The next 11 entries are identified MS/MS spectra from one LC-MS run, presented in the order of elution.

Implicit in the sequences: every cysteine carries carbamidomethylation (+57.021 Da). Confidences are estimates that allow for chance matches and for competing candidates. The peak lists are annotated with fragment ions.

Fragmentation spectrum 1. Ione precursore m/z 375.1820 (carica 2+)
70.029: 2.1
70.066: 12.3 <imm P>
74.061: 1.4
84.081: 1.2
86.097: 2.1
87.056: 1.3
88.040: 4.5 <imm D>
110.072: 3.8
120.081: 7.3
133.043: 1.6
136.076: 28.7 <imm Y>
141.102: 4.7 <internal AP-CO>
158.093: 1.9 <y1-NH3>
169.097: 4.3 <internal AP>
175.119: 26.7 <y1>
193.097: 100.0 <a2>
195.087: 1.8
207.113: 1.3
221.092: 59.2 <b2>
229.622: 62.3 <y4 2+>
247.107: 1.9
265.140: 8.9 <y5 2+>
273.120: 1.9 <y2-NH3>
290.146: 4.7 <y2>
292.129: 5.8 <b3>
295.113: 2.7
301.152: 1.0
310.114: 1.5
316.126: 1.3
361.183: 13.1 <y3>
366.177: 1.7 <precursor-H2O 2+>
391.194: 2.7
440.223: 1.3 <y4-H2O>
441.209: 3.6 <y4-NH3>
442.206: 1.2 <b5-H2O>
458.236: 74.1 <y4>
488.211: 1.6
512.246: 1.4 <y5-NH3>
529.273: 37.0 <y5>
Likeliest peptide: GYAPADR (0.99)
Chemical formula: C32H48N10O11
Monoisotopic mass: 748.3504 Da
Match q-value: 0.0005

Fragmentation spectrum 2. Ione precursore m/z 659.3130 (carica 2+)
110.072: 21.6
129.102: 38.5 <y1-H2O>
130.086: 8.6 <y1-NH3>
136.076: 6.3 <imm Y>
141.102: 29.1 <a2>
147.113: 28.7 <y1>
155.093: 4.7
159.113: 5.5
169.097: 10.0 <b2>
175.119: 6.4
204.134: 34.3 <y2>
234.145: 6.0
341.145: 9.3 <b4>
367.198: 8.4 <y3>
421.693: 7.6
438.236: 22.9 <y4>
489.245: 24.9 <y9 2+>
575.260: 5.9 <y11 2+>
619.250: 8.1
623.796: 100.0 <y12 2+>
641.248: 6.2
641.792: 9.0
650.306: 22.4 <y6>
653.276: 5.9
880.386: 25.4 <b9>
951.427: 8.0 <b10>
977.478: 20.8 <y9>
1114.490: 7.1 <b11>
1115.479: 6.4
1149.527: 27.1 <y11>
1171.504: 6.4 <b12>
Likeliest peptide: APGDGNRPDAYGK (0.99)
Chemical formula: C55H84N18O20
Monoisotopic mass: 1316.6109 Da
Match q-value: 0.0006

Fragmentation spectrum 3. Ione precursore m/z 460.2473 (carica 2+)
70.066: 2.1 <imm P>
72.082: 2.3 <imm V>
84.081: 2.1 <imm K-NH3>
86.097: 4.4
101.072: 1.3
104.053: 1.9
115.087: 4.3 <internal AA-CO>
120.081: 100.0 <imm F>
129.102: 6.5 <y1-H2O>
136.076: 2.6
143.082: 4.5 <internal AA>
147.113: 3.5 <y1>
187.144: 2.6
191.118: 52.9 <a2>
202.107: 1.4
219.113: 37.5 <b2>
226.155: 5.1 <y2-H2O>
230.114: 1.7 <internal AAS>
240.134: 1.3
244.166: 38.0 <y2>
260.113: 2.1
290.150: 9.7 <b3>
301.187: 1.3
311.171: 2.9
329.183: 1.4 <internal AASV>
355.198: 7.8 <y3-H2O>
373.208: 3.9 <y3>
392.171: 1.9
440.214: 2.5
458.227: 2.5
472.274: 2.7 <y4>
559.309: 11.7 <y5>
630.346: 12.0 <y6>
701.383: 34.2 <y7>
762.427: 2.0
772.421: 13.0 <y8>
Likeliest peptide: FAAASVEPK (0.99)
Chemical formula: C42H66N10O13
Monoisotopic mass: 918.4811 Da
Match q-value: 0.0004

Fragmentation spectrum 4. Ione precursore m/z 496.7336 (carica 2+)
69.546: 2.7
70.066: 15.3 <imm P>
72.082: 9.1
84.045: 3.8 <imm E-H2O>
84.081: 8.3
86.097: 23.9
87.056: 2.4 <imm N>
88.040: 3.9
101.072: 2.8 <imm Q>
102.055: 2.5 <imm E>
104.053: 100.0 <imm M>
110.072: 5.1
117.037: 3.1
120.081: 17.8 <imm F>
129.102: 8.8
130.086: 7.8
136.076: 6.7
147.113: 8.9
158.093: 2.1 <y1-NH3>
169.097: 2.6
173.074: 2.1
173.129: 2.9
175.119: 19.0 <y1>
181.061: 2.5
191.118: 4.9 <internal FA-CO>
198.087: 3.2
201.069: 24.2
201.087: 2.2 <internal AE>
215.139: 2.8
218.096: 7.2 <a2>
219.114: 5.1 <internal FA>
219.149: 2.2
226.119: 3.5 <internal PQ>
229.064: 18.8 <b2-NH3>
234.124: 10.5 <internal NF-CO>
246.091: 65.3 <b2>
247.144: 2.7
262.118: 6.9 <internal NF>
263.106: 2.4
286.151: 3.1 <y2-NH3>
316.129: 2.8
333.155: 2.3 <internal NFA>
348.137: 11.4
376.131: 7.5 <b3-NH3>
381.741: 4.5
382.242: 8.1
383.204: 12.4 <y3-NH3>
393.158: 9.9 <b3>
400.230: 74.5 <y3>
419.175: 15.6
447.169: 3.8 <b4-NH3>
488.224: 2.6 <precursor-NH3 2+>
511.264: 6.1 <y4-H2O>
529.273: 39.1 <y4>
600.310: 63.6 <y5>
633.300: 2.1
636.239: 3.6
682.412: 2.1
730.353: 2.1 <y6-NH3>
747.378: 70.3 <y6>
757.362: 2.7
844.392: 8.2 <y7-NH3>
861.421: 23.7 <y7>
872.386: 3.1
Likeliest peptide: MNFAEPQR (0.99)
Chemical formula: C42H65N13O13S
Monoisotopic mass: 991.4546 Da
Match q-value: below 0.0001

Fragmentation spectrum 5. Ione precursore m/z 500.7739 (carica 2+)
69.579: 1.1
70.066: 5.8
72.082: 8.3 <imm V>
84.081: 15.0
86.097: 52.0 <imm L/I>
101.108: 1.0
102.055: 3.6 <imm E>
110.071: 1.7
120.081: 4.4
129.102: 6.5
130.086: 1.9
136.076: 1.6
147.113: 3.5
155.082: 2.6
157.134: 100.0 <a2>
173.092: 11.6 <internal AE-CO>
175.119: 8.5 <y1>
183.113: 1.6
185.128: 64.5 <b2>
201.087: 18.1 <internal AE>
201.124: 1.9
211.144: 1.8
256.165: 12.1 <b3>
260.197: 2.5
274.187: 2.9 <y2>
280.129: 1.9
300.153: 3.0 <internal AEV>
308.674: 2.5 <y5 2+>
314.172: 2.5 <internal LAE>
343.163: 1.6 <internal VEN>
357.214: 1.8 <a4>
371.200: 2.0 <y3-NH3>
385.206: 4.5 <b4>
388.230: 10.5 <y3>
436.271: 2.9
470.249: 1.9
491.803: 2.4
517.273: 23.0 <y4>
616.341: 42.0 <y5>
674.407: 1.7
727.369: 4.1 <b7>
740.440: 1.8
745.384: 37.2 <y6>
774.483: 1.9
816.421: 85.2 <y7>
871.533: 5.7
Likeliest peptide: ALAEVENVR (0.99)
Chemical formula: C42H73N13O15
Monoisotopic mass: 999.5349 Da
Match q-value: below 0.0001

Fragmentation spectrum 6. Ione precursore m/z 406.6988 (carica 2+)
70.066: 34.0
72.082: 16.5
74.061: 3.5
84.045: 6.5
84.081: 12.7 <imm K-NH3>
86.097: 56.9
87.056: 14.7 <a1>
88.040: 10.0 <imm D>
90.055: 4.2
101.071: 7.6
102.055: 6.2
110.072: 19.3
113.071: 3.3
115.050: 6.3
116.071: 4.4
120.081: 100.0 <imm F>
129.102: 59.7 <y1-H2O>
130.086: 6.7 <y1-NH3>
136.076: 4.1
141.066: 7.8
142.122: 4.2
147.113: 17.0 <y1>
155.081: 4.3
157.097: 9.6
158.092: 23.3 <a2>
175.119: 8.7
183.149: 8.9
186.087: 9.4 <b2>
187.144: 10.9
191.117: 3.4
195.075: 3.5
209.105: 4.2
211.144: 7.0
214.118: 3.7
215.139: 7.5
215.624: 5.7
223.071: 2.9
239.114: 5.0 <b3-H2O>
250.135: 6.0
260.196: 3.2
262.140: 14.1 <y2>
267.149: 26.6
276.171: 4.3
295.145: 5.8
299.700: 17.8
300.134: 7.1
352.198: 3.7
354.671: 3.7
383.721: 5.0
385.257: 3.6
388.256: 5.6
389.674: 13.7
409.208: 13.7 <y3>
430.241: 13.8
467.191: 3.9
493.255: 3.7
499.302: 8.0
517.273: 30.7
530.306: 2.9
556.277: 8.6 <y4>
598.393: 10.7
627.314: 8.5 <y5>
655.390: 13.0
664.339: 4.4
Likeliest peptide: NAAFFDK (0.99)
Chemical formula: C38H53N9O11
Monoisotopic mass: 811.3865 Da
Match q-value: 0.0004

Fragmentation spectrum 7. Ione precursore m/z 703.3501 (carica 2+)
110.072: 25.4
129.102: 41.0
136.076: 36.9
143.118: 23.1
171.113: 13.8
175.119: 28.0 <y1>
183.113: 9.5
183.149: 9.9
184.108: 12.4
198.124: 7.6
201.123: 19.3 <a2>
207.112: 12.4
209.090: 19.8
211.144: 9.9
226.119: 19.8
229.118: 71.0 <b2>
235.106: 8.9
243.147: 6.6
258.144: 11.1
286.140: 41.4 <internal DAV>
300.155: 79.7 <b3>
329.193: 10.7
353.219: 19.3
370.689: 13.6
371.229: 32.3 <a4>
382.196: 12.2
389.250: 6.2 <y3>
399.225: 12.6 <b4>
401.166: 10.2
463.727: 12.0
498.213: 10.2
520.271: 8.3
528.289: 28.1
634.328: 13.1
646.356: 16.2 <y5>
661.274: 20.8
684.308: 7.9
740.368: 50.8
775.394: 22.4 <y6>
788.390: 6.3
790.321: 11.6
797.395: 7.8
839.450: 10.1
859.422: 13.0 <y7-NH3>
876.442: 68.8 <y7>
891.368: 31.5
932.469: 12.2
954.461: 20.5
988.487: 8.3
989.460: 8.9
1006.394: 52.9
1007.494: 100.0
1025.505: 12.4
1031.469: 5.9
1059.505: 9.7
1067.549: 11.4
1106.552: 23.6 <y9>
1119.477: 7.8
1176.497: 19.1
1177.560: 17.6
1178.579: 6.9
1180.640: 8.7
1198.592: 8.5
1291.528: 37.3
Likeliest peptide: LDAVMTEQETLR (0.99)
Chemical formula: C58H100N16O22S
Monoisotopic mass: 1404.6919 Da
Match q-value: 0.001
Probably mixed in: NKPNATHYLIDVPDAQPGR/3 at m/z 702.69, with b2 243.15, y3 329.19, y5 528.29, y7 740.37, y9 954.46, y10 1067.55, y11 1180.64

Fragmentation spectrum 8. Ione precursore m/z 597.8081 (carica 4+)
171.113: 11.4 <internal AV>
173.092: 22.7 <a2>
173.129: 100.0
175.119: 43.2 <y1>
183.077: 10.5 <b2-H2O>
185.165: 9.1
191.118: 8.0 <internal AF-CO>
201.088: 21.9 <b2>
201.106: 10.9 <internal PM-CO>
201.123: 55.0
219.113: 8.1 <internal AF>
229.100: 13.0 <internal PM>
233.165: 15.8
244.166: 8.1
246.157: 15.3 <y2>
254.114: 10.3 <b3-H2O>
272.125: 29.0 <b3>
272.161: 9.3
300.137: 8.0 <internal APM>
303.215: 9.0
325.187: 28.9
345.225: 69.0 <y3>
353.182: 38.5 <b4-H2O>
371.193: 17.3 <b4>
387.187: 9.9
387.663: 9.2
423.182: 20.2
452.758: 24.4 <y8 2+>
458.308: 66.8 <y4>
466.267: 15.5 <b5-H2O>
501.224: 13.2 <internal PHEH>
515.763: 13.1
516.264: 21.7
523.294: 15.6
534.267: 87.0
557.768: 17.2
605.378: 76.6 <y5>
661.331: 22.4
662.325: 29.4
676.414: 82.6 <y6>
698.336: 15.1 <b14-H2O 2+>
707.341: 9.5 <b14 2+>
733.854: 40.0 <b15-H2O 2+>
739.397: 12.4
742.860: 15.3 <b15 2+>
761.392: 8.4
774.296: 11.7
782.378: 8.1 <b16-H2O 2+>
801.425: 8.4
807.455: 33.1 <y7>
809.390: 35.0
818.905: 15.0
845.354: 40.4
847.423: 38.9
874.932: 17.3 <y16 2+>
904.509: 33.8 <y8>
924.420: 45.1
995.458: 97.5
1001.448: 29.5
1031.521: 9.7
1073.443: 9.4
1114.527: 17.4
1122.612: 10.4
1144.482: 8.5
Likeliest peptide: EAAVIGVPHEHSGEAPMAFIVAR (0.99)
Chemical formula: C106H166N30O31S
Monoisotopic mass: 2387.2056 Da
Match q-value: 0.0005
Probably mixed in: SLADFQPFDR/2 at m/z 598.29, with b2 201.12, b3 272.16, b4 387.19, y4 534.27, y5 662.33, y6 809.39, y7 924.42, y8 995.46

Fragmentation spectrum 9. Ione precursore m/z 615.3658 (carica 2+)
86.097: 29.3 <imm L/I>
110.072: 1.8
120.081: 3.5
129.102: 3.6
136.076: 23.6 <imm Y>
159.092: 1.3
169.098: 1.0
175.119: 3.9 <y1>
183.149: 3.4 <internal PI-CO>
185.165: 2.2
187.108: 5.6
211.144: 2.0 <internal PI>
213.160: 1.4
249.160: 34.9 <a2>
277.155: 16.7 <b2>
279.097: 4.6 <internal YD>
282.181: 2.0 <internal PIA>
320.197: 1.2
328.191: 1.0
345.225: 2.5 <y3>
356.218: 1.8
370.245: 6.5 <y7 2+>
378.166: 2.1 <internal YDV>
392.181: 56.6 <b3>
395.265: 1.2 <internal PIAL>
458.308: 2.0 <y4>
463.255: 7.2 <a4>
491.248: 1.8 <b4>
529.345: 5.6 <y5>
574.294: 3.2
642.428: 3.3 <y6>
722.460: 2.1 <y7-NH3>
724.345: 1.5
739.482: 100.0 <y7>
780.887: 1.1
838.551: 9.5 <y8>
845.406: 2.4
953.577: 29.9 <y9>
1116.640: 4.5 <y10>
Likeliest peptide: LYDVPIALGLR (0.99)
Chemical formula: C58H96N14O15
Monoisotopic mass: 1228.7180 Da
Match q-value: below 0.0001

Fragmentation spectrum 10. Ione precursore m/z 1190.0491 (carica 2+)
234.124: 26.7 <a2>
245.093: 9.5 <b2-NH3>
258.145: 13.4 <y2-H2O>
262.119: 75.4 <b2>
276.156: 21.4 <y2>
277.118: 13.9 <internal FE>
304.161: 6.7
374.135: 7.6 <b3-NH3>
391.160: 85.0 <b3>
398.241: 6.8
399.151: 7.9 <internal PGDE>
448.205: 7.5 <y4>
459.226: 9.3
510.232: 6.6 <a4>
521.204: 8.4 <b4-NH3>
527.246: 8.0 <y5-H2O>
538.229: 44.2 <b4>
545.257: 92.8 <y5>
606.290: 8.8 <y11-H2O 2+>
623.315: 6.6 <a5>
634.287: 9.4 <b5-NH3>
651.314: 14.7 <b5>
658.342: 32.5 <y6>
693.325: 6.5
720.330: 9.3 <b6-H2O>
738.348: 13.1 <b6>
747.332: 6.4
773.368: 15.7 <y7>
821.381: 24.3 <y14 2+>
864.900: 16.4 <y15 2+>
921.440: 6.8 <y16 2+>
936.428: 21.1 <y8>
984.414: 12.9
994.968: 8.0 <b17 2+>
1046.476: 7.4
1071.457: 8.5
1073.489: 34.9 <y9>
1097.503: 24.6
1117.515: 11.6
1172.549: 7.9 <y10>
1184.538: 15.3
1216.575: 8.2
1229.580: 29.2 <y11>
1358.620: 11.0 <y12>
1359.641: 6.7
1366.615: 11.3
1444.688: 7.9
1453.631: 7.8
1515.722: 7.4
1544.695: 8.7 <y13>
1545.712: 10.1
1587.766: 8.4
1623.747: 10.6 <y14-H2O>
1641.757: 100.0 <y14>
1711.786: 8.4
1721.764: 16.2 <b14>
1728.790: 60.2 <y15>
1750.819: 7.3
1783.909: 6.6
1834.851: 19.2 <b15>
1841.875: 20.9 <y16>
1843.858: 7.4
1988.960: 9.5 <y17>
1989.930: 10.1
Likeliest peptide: NFEFLSPWEGVHYDLPGDEK (0.99)
Chemical formula: C111H151N25O34
Monoisotopic mass: 2378.0855 Da
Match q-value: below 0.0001

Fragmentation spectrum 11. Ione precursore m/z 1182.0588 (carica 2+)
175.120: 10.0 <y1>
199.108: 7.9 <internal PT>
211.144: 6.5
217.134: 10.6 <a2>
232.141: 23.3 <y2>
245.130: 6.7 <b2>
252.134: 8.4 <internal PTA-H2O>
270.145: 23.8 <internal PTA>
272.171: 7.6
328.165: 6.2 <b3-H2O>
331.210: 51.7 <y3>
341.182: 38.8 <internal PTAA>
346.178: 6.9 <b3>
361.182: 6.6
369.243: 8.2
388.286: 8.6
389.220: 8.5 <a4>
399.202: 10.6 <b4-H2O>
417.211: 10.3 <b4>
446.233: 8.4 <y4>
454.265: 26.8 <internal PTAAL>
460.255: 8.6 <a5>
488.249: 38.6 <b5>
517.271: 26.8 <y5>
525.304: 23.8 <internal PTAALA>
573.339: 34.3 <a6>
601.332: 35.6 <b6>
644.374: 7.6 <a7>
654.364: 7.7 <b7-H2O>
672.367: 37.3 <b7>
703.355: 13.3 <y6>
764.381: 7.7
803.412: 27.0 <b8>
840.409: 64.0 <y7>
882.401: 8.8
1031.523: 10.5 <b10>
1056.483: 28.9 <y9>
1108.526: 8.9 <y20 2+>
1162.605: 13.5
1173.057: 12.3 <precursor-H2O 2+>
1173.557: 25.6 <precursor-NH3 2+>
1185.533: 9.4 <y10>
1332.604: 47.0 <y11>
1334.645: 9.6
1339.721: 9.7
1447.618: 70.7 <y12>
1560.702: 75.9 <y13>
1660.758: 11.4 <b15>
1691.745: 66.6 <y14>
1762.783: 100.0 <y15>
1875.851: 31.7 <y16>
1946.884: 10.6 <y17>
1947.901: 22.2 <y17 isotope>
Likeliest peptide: FPTAALAMLDFETDHWADVGR (0.99)
Chemical formula: C107H155N27O32S
Monoisotopic mass: 2362.1052 Da
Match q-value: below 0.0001

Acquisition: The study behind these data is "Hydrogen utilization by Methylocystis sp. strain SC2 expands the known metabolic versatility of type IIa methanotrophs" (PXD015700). The sample is from Methylocystis hydrogenophila. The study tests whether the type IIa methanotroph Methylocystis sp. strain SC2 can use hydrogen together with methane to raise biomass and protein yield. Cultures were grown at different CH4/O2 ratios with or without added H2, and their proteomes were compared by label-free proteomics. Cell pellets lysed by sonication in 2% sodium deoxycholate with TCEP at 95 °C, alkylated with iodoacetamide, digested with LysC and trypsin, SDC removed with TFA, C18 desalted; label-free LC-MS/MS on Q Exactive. Digestion: trypsin. Instrument = Q Exactive.